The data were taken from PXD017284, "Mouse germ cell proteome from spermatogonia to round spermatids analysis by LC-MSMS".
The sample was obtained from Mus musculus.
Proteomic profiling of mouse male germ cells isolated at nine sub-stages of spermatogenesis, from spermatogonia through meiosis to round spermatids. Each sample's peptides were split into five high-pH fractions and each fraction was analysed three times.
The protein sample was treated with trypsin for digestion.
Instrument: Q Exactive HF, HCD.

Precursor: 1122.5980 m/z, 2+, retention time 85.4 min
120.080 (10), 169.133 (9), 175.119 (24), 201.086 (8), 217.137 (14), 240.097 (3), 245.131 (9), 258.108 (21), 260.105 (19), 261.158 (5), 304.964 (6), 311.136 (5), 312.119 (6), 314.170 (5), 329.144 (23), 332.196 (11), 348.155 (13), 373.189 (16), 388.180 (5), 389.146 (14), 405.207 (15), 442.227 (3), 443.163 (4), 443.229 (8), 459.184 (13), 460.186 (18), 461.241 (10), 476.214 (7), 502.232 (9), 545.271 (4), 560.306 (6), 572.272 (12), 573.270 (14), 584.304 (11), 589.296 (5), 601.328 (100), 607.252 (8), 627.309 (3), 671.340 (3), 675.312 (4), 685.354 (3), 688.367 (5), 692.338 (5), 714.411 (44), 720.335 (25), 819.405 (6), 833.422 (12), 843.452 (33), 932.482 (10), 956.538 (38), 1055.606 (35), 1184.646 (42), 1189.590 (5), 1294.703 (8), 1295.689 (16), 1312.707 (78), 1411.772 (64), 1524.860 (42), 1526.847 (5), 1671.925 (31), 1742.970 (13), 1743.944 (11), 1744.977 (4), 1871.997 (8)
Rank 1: IMQEAFLVQEVIELPVTER
Probability: 0.99
PTMs: none
Calculated monoisotopic mass: 2243.1872 Da
Error: -2.5 ppm
Explained intensity: 87%
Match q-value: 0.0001
Species: Mus musculus
Observed mass: 2243.181 Da
Order not fixed by the main ion series: I1-M2, P15-V16, T17-E18
Labelled peaks:
mz,ion
175.119,y1+
405.207,y3+
601.328,y5+
714.411,y6+
843.452,y7+
956.538,y8+
1055.606,y9+
1184.646,y10+
1312.707,y11+
1411.772,y12+
1524.860,y13+
1671.925,y14+
1742.970,y15+
1871.997,y16+
245.131,b2+
373.189,b3+
502.232,b4+
573.270,b5+
720.335,b6+
833.422,b7+
932.482,b8+
1189.590,b10+
388.180,y3-NH3+
584.304,y5-NH3+
1294.703,y11-H2O+
1295.689,y11-NH3+
217.137,a2+
545.271,a5+
692.338,a6+
201.086,internal-EA
240.097,internal-QE-H2O
258.108,internal-QE
260.105,internal-MQ
261.158,internal-FL
311.136,internal-QEA-H2O
329.144,internal-QEA
332.196,internal-AFL
348.155,internal-EAF
389.146,internal-MQE
460.186,internal-MQEA
461.241,internal-EAFL
476.214,internal-QEAF
120.080,Imm-F